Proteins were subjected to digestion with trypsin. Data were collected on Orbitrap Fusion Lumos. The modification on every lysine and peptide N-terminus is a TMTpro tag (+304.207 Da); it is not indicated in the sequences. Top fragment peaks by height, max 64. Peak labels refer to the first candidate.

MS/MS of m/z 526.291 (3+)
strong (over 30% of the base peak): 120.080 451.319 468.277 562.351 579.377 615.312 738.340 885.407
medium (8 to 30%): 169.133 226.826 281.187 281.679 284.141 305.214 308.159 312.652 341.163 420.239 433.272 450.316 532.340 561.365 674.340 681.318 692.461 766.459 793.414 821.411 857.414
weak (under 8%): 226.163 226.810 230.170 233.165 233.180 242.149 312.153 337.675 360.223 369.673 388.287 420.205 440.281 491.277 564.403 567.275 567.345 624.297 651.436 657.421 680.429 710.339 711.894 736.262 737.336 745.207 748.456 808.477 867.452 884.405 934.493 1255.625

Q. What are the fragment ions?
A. 451.32 [y1], 738.34 [b5], 579.38 [y2], 120.08 [F immonium], 885.41 [b6], 562.35 [y2-NH3], 674.34 [b5-CH4SO], 857.41 [a6], 420.24 [b1], 821.41 [b6-CH4SO], 692.46 [y3], 305.21 [whole tag], 281.68 [y2-NH3²⁺], 561.37 [y2-H2O], 681.32 [b4], 567.28 [b2], 710.34 [a5], 624.30 [b3], 242.15 [internal LQ], 226.16 [y1²⁺], 934.49 [b7-CH4SO]

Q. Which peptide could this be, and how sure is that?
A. DM[Oxidation]GGGFLQK
Confidence in the match: 99%
Runners-up: none

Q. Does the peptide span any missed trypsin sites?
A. None were missed.

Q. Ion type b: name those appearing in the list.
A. b1, b2, b3, b4, b5 and b6.